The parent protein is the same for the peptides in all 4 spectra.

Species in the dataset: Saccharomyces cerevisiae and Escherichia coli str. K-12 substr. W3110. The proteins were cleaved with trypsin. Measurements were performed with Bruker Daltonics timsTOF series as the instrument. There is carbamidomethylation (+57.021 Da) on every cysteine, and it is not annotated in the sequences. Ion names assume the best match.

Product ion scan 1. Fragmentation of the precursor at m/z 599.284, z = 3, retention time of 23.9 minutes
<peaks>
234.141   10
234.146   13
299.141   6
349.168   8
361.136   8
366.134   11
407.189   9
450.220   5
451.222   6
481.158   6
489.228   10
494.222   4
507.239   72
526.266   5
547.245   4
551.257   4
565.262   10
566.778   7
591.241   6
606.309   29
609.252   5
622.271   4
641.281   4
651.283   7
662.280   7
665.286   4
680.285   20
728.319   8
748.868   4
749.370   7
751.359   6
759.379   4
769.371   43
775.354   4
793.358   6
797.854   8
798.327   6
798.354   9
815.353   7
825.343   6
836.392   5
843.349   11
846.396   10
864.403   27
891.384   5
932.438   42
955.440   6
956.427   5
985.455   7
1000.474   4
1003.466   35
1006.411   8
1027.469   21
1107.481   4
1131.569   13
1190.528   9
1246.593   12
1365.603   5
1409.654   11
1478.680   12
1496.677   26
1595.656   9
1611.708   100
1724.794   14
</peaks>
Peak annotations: 234.15 y2 | 349.17 y3 | 450.22 y4 | 507.24 y5 | 606.31 y6 | 769.37 y7 | 932.44 y8 | 1003.47 y9 | 1131.57 y10 | 1246.59 y11 | 1409.65 y12 | 1496.68 y13 | 1611.71 y14 | 1724.79 y15 | 665.29 b6 | 793.36 b7 | 864.40 b8 | 1027.47 b9 | 1190.53 b10 | 489.23 y5-18 | 751.36 y7-18 | 985.46 y9-18 | 1478.68 y13-18 | 797.85 y14-17^2 | 775.35 b7-18 | 846.40 b8-18 | 361.14 internal-GTDS | 407.19 internal-YDK | 481.16 internal-DSYD | 494.22 internal-SYDK | 526.27 internal-KAYY | 798.35 y14-17^2+i
Peptide candidates:
1. ALDSYDKAYYVGTDSK: 0.99

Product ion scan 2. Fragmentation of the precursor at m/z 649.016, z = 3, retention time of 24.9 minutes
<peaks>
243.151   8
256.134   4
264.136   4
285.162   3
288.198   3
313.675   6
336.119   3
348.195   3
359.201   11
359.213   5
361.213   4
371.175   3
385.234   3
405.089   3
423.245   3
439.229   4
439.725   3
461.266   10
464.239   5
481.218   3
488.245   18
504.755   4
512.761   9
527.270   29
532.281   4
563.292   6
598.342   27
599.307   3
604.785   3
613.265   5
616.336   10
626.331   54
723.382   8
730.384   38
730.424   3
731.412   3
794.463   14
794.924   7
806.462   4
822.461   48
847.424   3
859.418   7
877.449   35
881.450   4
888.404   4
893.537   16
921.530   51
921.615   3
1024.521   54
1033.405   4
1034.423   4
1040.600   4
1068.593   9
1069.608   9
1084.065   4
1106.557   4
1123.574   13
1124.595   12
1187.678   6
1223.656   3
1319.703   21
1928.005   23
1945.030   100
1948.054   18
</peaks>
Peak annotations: 359.20 y3 | 488.25 y4 | 616.34 y5 | 730.38 y6 | 877.45 y7 | 439.23 y7^2 | 1024.52 y8 | 512.76 y8^2 | 1123.57 y9 | 1319.70 y11 | 285.16 b3 | 527.27 b5 | 264.14 b5^2 | 626.33 b6 | 313.68 b6^2 | 723.38 b7 | 822.46 b8 | 921.53 b9 | 461.27 b9^2 | 1068.59 b10 | 598.34 y5-18 | 599.31 y5-17 | 1106.56 y9-17 | 794.46 a8 | 1040.60 a10 | 1945.03 parent
Peptide candidates:
1. ARGQNVPVVFFNKEPSR: 0.99

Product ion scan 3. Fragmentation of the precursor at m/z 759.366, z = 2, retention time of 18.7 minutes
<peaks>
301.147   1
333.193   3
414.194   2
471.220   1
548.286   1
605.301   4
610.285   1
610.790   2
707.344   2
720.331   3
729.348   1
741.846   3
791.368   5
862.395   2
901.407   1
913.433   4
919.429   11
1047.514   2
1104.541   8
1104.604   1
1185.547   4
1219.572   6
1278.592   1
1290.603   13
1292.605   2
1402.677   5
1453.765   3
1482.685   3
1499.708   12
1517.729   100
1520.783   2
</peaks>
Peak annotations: 333.19 y2 | 548.29 y4 | 605.30 y5 | 720.33 y6 | 791.37 y7 | 862.40 y8 | 919.43 y9 | 1047.51 y10 | 1104.54 y11 | 1219.57 y12 | 610.29 y12^2 | 1290.60 y13 | 414.19 b4 | 471.22 b5 | 913.43 b10 | 1185.55 b13 | 901.41 y9-18 | 1517.73 parent
Peptide candidates:
1. NLADGKGAADGTNWK: 0.99

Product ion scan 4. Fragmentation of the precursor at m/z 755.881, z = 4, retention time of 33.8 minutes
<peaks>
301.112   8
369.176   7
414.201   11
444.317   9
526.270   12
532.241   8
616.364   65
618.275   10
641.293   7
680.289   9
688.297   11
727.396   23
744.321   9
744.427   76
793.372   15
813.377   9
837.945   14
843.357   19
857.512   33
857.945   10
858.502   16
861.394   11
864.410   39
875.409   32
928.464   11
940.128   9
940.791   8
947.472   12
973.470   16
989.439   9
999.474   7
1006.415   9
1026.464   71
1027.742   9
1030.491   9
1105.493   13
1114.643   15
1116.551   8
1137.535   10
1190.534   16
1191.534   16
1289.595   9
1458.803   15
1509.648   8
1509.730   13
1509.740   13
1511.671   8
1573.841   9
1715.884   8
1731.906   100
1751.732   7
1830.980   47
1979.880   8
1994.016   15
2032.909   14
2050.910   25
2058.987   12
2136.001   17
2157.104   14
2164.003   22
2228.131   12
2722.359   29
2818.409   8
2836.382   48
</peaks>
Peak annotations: 444.32 y4 | 616.36 y6 | 744.43 y7 | 857.51 y8 | 1114.64 y11 | 1458.80 y14 | 1573.84 y15 | 837.95 y16^2 | 1731.91 y17 | 1830.98 y18 | 1994.02 y19 | 2157.10 y20 | 2228.13 y21 | 2836.38 y26 | 793.37 b7 | 864.41 b8 | 1190.53 b10 | 1289.60 b11 | 2050.91 b19 | 2164.00 b20 | 727.40 y7-17 | 857.95 y17-17^2 | 369.18 b4-18 | 532.24 b5-18 | 2032.91 b19-18 | 2136.00 a20 | 301.11 internal-QGD | 414.20 internal-IQGD | 1191.53 b10+i
Peptide candidates:
1. ALDSYDKAYYVGTDSKESGIIQGDLIAK: 0.99

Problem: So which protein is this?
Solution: D-galactose/methyl-galactoside binding periplasmic protein MglB (mglB, P0AEE5, Escherichia coli).

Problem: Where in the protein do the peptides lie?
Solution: ARGQNVPVVFFNKEPSR (103-119), ALDSYDKAYYVGTDSK (121-136), ALDSYDKAYYVGTDSKESGIIQGDLIAK (121-148), NLADGKGAADGTNWK (294-308).

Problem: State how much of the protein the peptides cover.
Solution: 60 of 332 amino acid residues (18%).